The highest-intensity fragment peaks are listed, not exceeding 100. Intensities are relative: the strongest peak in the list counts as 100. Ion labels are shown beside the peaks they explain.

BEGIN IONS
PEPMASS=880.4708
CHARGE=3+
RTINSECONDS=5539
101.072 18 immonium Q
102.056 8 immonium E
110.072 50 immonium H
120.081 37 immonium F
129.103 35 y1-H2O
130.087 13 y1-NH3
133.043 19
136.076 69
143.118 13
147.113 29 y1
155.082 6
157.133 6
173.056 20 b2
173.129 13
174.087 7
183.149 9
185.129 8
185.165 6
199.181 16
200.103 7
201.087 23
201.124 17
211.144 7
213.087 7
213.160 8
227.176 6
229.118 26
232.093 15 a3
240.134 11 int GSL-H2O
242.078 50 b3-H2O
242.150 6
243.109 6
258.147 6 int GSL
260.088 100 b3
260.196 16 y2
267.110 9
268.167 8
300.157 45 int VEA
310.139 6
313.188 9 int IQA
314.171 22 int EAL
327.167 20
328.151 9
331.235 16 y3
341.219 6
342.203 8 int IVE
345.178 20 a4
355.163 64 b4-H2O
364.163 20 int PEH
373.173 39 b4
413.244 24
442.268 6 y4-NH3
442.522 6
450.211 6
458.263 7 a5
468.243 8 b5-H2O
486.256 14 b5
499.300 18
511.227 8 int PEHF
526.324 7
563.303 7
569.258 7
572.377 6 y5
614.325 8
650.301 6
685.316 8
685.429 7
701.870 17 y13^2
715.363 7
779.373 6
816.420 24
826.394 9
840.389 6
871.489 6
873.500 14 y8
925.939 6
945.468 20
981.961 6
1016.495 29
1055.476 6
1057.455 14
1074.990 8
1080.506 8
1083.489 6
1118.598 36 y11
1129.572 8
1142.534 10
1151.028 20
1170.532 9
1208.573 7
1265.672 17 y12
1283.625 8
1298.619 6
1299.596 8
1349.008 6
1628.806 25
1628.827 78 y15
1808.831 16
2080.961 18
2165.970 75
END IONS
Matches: {"DGSLIVEALLPEHFSGTATEIQAIK": "firm"}
Mods: none
Formula: C118H191N29O39
Precursor mass error: +2.0 ppm
Explained intensity: 51%
Cleavages seen: 13 of 24
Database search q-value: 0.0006
Protein: SSD domain-containing protein (HMPREF9195_01202, A0AA87NQB9)
Location: 111-135
Neutral mass: 2638.391 Da
Order not shown by the fragments: D1-G2, V6-L10, P11-E12, S15-T17, A18-E20, I21-Q22

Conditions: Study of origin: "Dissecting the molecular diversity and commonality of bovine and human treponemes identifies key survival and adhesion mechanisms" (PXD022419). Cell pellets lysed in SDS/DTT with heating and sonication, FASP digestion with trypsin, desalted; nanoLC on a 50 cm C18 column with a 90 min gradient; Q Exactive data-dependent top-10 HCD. Recorded for this sample: organism: Treponema sp. T19; material: cell pellet. Enzyme used for proteolysis: trypsin. Measurements were performed with Q Exactive as the instrument.